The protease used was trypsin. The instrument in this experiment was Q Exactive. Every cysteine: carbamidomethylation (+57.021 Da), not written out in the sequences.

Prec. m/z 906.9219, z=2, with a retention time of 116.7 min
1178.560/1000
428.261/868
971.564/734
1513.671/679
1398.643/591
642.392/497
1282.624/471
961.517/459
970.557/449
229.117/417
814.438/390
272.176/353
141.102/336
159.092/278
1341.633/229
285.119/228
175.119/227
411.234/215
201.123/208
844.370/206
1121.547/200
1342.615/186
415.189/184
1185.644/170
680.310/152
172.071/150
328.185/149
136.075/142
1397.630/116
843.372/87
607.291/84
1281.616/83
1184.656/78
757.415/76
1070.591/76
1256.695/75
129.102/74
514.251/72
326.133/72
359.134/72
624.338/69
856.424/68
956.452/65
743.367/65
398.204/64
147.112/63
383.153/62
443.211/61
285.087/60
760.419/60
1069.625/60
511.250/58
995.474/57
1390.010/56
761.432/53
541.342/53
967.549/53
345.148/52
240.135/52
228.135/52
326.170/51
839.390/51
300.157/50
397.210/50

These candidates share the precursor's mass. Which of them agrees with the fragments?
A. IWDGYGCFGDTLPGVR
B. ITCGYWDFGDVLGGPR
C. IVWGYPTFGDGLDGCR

Answer: A
For the b and y ions, the match counts are 12 for A, 2 for B and 1 for C.

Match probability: 99%
Fragment ions: 136.08 [imm. Y]; 159.09 [imm. W]; 175.12 [y1]; 272.18 [a2]; 359.13 [internal-WDG]; 411.23 [y4-NH3]; 428.26 [y4]; 541.34 [y5]; 642.39 [y6]; 757.42 [y7]; 814.44 [y8]; 961.52 [y9]; 1121.55 [y10]; 1178.56 [y11]; 1341.63 [y12]; 1398.64 [y13]; 1513.67 [y14]
Probably mixed in: VEVDLADVPIGENLTVK (2+), giving 147.11 [y1]; 229.12 [b2]; 328.19 [b3]; 443.21 [b4]; 760.42 [y7]; 970.56 [y9]; 1069.63 [y10]; 1184.66 [y11]